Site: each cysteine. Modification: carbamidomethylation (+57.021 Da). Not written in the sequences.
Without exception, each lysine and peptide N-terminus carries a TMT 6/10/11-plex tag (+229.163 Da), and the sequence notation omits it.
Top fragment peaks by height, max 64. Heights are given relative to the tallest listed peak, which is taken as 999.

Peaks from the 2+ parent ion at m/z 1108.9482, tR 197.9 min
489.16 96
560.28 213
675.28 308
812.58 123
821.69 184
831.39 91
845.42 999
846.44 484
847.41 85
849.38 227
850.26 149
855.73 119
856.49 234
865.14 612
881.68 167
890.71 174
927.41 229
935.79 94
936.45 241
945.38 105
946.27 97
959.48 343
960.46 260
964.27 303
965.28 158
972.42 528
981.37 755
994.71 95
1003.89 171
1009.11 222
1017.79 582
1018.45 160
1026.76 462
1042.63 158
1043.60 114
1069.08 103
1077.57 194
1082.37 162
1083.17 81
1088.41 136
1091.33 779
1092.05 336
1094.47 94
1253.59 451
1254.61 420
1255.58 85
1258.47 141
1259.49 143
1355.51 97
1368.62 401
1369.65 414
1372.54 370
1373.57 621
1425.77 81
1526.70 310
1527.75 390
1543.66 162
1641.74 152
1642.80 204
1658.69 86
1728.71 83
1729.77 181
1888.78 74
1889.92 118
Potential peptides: {"NSEDGLNM(+15.99)FDGTDSCYF": "confident, 99%"}
PTMs: oxidation on M8; Elemental formula: C90[13C]4H134N21[15N]O36S2; Precursor mass error: -2.6 ppm; Intensity explained: 42%; Backbone bonds with an ion: 11 of 16; Source protein: 1,4-alpha-glucan branching enzyme (Gbe1, A0A0G2JTB2); Cleavage: one end was not made by the enzyme
Fragment matches:
- y3, 489.16
- y7, 849.38
- y8, 964.27
- y10, 1258.47
- y11, 1372.54
- b3, 560.28
- b4, 675.28
- b6, 845.42
- b7, 959.48
- b9, 1253.59
- b10, 1368.62
- b11, 1425.77
- b12, 1526.70
- b13, 1641.74
- b14, 1728.71
- b15, 1888.78
- y7-H2O, 831.39
- y11-NH3, 1355.51
- b8-H2O, 1088.41
- b6 13C, 846.44
- y7 13C, 850.26
- b7 13C, 960.46
- y8 13C, 965.28
- b9 13C, 1254.61
- b10 13C, 1369.65

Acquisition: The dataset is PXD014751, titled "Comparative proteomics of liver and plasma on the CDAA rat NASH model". Biological source: Rattus norvegicus. Sample details: strain: Han Wistar (RjHan:WI); time: 12 weeks on diet; diet: CDAA and CSAA animals mixed in one TMT plex. Enzymatic digestion was performed using trypsin. Run on Orbitrap Fusion Lumos, fragmented with CID. Fragment masses are of low resolution, good to about 0.5 m/z.